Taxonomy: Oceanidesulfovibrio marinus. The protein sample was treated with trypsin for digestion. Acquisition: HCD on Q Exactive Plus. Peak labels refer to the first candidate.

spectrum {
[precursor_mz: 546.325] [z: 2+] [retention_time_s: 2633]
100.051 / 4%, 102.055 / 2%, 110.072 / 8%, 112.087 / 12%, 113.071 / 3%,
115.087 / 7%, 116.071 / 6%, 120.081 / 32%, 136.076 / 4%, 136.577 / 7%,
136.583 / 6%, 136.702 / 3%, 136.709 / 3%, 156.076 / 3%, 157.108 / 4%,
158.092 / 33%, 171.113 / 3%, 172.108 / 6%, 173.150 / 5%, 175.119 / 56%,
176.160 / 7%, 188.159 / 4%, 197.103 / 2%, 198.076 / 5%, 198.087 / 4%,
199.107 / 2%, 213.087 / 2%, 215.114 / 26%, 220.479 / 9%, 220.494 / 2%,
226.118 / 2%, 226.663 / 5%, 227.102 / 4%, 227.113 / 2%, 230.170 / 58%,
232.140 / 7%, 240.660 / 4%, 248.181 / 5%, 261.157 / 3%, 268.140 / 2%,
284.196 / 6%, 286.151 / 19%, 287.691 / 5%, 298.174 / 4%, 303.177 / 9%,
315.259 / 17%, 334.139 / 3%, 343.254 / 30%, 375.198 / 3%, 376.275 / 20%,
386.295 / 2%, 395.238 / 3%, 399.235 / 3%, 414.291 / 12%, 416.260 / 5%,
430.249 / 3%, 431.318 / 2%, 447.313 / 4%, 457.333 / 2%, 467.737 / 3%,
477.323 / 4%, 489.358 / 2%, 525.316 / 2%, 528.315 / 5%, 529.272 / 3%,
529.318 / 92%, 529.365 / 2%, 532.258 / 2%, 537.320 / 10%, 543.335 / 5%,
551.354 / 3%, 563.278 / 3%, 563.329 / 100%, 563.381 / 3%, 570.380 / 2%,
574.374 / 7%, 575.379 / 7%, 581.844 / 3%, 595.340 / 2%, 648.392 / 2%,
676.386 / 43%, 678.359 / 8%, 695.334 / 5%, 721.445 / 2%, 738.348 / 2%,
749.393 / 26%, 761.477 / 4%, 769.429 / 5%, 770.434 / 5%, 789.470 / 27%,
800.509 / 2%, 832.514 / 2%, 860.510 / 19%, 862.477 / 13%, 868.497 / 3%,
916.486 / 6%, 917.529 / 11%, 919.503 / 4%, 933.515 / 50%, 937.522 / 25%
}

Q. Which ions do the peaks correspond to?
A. y1 175.119; y2 232.140; y3 303.177; y4 416.260; y5 563.329; y6 678.359; y7 749.393; y7++ 375.198; b1 343.254; b2 414.291; b3 529.318; b4 676.386; b5 789.470; b6 860.510; b7 917.529; y1-H2O 157.108; y1-NH3 158.092; y2-NH3 215.114; y3-NH3 286.151; y4-NH3 399.235; a1 315.259; a2 386.295; a4 648.392; a5 761.477; a6 832.514; p-H2O++ 537.320; int. FL 261.157; int. ADF 334.139; imm. R-NH3 112.087; imm. F 120.081; tag ion 230.170

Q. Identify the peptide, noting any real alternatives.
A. [TMT6plex]-LADFLAGR
Assignment confidence: confident

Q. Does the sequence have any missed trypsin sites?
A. It has none.

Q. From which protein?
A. Radical SAM protein (E8L03_01285, A0ABX6NAL8), residues 45 to 52; it is shared, with other genes numbering 1.